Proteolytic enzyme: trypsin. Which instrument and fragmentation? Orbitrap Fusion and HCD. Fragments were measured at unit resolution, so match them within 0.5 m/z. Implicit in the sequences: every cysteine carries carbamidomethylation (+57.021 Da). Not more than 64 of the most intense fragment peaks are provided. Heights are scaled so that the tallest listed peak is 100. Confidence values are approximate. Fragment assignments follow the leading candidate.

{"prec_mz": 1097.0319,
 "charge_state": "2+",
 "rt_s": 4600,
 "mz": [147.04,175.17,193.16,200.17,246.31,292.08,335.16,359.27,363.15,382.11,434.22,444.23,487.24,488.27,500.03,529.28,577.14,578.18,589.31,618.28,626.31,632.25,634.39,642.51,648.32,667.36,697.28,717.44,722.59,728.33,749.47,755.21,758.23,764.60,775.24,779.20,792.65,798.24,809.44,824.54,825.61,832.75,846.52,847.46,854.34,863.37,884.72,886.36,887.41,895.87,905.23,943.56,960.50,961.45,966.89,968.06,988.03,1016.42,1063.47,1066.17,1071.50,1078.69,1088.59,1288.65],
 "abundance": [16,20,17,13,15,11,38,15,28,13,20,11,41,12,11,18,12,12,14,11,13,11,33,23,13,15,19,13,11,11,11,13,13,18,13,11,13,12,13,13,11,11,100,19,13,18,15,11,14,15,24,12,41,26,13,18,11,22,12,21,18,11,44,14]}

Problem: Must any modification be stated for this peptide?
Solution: No, none to report.

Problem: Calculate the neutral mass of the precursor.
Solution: Multiplying (m/z − 1.00728) by 2 gives a neutral mass of 2192.049 Da.

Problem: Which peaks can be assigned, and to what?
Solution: 175.17 = y1, 200.17 = b3, 246.31 = y2, 335.16 = a4, 359.27 = y3, 363.15 = b4, 434.22 = a5, 444.23 = b5-H2O, 487.24 = y5, 488.27 = y5 13C, 577.14 = b6, 634.39 = y6, 749.47 = y7, 846.52 = y8, 847.46 = y8 13C, 887.41 = b9-H2O, 960.50 = y9, 961.45 = y9 13C, 1071.50 = y10-NH3, 1088.59 = y10, 1288.65 = y12

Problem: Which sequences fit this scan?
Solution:
* AAGYVDDNVSLQNPDFGAIAR (confidence 99%)

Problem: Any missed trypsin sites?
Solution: Zero missed sites.